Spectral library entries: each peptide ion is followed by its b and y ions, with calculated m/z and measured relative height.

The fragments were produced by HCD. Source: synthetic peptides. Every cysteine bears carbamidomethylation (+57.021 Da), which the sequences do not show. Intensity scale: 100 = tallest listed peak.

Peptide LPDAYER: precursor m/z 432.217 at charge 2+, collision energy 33
1) 175.119/22 y1
2) 211.144/3 b2
3) 304.162/4 y2
4) 326.171/1 b3
5) 375.674/47 y6++
6) 467.225/11 y3
7) 538.262/58 y4
8) 653.289/100 y5
9) 750.342/41 y6

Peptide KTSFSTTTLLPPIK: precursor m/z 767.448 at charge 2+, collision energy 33
1) 147.113/6 y1
2) 230.150/5 b2
3) 260.197/2 y2
4) 317.182/1 b3
5) 357.250/14 y3
6) 454.302/100 y4
7) 464.250/2 b4
8) 551.282/1 b5
9) 567.386/5 y5
10) 589.327/1 b11++
11) 652.330/1 b6
12) 680.471/2 y6
13) 753.378/1 b7
14) 781.518/3 y7
15) 854.425/3 b8
16) 882.566/3 y8
17) 967.509/8 b9
18) 983.614/5 y9
19) 1070.646/8 y10
20) 1080.594/19 b10
21) 1217.714/4 y11
22) 1304.746/9 y12
23) 1387.783/2 b13
24) 1405.794/7 y13

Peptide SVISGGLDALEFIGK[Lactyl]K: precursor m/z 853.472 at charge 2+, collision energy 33
1) 147.113/98 y1
2) 187.108/94 b2
3) 300.192/25 b3
4) 347.229/23 y2
5) 387.224/8 b4
6) 404.250/68 y3
7) 517.334/71 y4
8) 664.403/48 y5
9) 729.378/4 b8
10) 793.445/50 y6
11) 906.529/38 y7
12) 913.499/7 b10
13) 977.567/38 y8
14) 1092.594/75 y9
15) 1189.610/9 b12
16) 1205.678/12 y10
17) 1262.699/29 y11
18) 1319.721/49 y12
19) 1406.753/100 y13
20) 1519.837/16 y14

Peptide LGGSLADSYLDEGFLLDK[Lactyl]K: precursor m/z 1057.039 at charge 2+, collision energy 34
1) 147.113/10 y1
2) 171.113/15 b2
3) 228.134/15 b3
4) 315.166/36 b4
5) 347.229/100 y2
6) 428.250/11 b5
7) 462.256/50 y3
8) 499.287/5 b6
9) 575.340/48 y4
10) 614.314/8 b7
11) 688.424/32 y5
12) 701.346/3 b8
13) 835.492/12 y6
14) 864.410/4 b9
15) 892.514/35 y7
16) 1021.556/26 y8
17) 1092.521/2 b11
18) 1136.583/36 y9
19) 1249.667/29 y10
20) 1412.731/18 y11
21) 1499.763/20 y12
22) 1614.790/18 y13
23) 1685.827/17 y14

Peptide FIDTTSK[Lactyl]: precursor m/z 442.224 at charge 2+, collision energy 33
1) 261.160/8 b2
2) 306.166/18 y2
3) 407.214/19 y3
4) 508.261/24 y4
5) 623.288/100 y5
6) 736.372/28 y6

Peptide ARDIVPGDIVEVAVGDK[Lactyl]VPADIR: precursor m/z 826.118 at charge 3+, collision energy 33
1) 175.119/22 y1
2) 286.164/4 y5++
3) 288.203/90 y2
4) 355.203/6 b7++
5) 403.230/5 y3
6) 412.717/6 b8++
7) 456.257/5 b4
8) 469.259/13 b9++
9) 518.793/20 b10++
10) 555.325/52 b5
11) 571.314/100 y10++
12) 571.320/100 y5
13) 583.314/29 b11++
14) 632.848/7 b12++
15) 668.367/9 b13++
16) 670.388/21 y6
17) 824.426/53 b8
18) 870.504/20 y7
19) 937.510/42 b9
20) 985.531/26 y8
21) 1036.579/15 b10
22) 1037.563/9 b20++
23) 1042.553/87 y9
24) 1141.621/31 y10
25) 1165.621/42 b11
26) 1212.658/21 y11
27) 1264.690/10 b12
28) 1311.727/7 y12
29) 1335.727/15 b13
30) 1434.795/6 b14

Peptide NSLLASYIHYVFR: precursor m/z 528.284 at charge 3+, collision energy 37
1) 175.119/17 y1
2) 202.082/30 b2
3) 315.166/26 b3
4) 322.187/10 y2
5) 361.193/49 y5++
6) 417.735/13 y6++
7) 421.256/20 y3
8) 499.266/9 y7++
9) 542.782/24 y8++
10) 578.301/28 y9++
11) 584.319/73 y4
12) 586.320/2 b6
13) 634.843/10 y10++
14) 721.378/100 y5
15) 834.462/38 y6
16) 997.525/16 y7
17) 999.526/2 b9
18) 1084.557/26 y8
19) 1155.595/21 y9
20) 1268.679/2 y10

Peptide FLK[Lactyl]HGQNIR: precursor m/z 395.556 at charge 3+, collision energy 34
1) 175.119/33 y1
2) 261.160/2 b2
3) 288.203/6 y2
4) 362.696/57 y6++
5) 402.246/15 y3
6) 461.276/1 b3
7) 462.754/22 y7++
8) 519.296/3 y8++
9) 530.305/11 y4
10) 587.326/100 y5
11) 724.385/60 y6
12) 924.501/3 y7

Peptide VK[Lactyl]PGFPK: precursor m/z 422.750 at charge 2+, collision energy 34
1) 147.113/42 y1
2) 244.166/100 y2
3) 273.158/4 y5++
4) 300.192/10 b2
5) 373.216/3 y6++
6) 391.234/7 y3
7) 448.255/11 y4
8) 545.308/64 y5
9) 601.334/16 b5
10) 745.424/5 y6

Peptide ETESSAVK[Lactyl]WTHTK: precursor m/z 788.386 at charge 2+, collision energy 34
1) 147.113/35 y1
2) 248.160/6 y2
3) 385.219/100 y3
4) 596.280/9 b10++
5) 872.462/8 y6
6) 971.531/5 y7
7) 1042.568/10 y8
8) 1090.505/32 b9
9) 1191.553/48 b10

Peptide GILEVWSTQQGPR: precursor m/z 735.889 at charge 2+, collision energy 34
1) 171.113/16 b2
2) 175.119/6 y1
3) 272.172/5 y2
4) 284.197/19 b3
5) 329.193/9 y3
6) 413.239/13 b4
7) 457.252/5 y4
8) 480.238/1 y8++
9) 512.308/2 b5
10) 585.310/8 y5
11) 686.358/14 y6
12) 698.387/2 b6
13) 773.390/51 y7
14) 959.469/100 y8
15) 1058.538/40 y9
16) 1187.580/23 y10
17) 1300.664/6 y11

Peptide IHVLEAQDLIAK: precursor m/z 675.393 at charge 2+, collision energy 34
1) 147.113/12 y1
2) 218.150/18 y2
3) 251.150/100 b2
4) 331.234/8 y3
5) 350.219/53 b3
6) 396.224/1 b7++
7) 444.318/10 y4
8) 453.738/3 b8++
9) 463.303/5 b4
10) 559.345/5 y5
11) 592.345/5 b5
12) 618.851/20 y11++
13) 663.382/4 b6
14) 687.404/4 y6
15) 758.441/13 y7
16) 791.441/2 b7
17) 887.483/17 y8
18) 906.468/22 b8
19) 1000.567/50 y9
20) 1019.552/14 b9
21) 1099.636/54 y10
22) 1132.636/2 b10
23) 1236.695/1 y11

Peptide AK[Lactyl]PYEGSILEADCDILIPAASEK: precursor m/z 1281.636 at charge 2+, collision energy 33
1) 147.113/9 y1
2) 272.160/8 b2
3) 276.155/7 y2
4) 363.187/10 y3
5) 434.225/10 y4
6) 602.314/100 y6
7) 715.398/12 y7